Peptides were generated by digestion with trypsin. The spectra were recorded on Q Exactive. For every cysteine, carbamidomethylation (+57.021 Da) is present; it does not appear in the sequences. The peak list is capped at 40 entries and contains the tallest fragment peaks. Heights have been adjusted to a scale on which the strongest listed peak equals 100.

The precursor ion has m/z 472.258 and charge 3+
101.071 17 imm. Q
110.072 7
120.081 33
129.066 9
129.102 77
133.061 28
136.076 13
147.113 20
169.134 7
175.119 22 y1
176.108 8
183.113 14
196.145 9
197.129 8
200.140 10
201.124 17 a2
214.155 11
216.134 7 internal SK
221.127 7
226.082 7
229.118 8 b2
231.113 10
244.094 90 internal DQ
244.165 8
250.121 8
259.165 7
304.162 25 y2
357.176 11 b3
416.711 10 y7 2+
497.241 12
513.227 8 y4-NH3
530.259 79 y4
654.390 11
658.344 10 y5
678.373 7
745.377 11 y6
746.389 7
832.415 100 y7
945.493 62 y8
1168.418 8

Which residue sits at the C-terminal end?
Arginine [R].

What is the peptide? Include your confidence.
IDQILSSKPEER
Match probability: 99%